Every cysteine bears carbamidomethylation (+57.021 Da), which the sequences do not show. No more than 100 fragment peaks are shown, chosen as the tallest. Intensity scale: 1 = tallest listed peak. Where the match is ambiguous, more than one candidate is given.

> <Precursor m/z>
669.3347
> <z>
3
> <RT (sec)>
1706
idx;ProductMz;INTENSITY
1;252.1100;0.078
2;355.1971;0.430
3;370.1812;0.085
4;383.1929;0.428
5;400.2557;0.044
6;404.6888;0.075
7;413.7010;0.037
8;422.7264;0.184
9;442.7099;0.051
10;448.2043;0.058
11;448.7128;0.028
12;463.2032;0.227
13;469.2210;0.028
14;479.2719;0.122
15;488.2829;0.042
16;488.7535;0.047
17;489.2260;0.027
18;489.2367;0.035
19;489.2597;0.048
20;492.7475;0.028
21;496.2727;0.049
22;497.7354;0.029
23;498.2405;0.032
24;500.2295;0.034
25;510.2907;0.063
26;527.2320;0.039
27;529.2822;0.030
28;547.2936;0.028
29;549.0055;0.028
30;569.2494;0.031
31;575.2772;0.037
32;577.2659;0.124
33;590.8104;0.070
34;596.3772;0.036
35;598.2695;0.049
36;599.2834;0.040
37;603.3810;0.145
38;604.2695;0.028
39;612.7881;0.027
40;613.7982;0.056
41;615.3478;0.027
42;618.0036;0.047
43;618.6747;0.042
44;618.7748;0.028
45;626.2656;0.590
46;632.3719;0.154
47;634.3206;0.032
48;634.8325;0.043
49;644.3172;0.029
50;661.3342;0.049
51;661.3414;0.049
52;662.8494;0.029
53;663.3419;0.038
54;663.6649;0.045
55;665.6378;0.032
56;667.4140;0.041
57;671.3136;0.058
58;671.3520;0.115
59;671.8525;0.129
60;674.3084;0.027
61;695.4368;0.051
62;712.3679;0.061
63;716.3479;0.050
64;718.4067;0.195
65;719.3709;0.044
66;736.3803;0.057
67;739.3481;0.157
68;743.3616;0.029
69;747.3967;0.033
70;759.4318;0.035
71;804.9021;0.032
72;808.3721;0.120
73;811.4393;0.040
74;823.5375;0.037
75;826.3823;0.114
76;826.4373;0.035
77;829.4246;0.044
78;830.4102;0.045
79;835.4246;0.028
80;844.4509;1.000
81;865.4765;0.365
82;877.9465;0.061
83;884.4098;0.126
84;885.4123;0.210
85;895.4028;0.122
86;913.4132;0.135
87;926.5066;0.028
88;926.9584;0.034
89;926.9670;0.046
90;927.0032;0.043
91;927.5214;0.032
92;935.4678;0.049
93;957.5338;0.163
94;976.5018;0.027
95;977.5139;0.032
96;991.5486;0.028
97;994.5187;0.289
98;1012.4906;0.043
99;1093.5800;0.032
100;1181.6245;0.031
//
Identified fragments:
mz,ion
603.3810,y5
718.4067,y6
865.4765,y7
994.5187,y8
1093.5800,y9
547.2936,y9++
590.8104,y10++
634.3206,y11++
829.4246,y14++
877.9465,y15++
252.1100,b2
463.2032,b4
626.2656,b5
739.3481,b6
370.1812,b6++
826.3823,b7
413.7010,b7++
913.4132,b8
1012.4906,b9
976.5018,y8-H2O
488.7535,y8-H2O++
808.3721,b7-H2O
404.6888,b7-H2O++
895.4028,b8-H2O
448.2043,b8-H2O++
497.7354,b9-H2O++
598.2695,a5
885.4123,a8
663.3419,parent-H2O+++
663.6649,parent-NH3+++
575.2772,int. PNYLS
489.2597,y8-H2O++ isotope
498.2405,b9-H2O++ isotope
977.5139,y8-H2O isotope
Possible identities:
1. HNPNYLSSVEFDTNKLK (99%)
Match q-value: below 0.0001
From protein: Glycerol-3-phosphate dehydrogenase (gpsA, A0A1G5CGL1)
Neutral mass: 2004.982 Da

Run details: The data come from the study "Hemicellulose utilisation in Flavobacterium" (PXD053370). The sample material stems from Flavobacterium sp. F52. Sample conditions: strain: DSM2064 (UW101); material: whole cells; medium: minimal A medium with xyloglucan. Enzymatic digestion was performed using trypsin. Source instrument: Orbitrap Fusion.